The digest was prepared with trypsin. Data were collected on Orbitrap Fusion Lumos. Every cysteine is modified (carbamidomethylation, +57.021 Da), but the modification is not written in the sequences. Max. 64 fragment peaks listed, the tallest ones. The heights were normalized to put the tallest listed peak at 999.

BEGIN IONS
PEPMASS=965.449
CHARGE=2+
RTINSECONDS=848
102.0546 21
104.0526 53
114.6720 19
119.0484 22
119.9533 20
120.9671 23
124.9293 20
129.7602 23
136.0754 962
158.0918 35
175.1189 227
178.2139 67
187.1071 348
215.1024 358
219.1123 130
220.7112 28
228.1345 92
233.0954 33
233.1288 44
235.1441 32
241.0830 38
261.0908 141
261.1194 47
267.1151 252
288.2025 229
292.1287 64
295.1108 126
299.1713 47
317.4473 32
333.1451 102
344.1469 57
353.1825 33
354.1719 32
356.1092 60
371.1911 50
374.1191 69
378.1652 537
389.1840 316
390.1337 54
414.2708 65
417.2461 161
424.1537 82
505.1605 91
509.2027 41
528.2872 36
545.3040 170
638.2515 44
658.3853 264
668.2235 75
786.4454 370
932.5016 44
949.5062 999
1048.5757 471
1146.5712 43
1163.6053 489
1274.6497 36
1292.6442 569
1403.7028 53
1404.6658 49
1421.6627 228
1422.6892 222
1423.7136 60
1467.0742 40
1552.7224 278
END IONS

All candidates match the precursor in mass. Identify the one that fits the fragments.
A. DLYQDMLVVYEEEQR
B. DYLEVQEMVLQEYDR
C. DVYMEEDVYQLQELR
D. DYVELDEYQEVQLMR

Result: C, DVYMEEDVYQLQELR. Matches (b and y ions) = 1 for A, 1 for B, 15 for C and 4 for D.

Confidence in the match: very high, 99%
Fragment annotation: 102.0546 [E immonium] | 104.0526 [M immonium] | 136.0754 [Y immonium] | 158.0918 [y1-17] | 175.1189 [y1] | 187.1071 [a2] | 215.1024 [b2] | 233.0954 [int. ME-28] | 261.0908 [int. ME] | 267.1151 [int. YM-28] | 288.2025 [y2] | 292.1287 [int. YQ] | 295.1108 [int. YM] | 344.1469 [int. EDV] | 353.1825 [int. LQE-18] | 356.1092 [int. EED-18] | 371.1911 [int. LQE] | 374.1191 [int. EED] | 378.1652 [b3] | 390.1337 [int. MEE] | 417.2461 [y3] | 424.1537 [int. YME] | 505.1605 [int. MEED] | 509.2027 [b4] | 545.3040 [y4] | 638.2515 [b5] | 658.3853 [y5] | 786.4454 [y6] | 949.5062 [y7] | 1048.5757 [y8] | 1146.5712 [y9-17] | 1163.6053 [y9] | 1274.6497 [y10-18] | 1292.6442 [y10] | 1404.6658 [y11-17] | 1552.7224 [y12]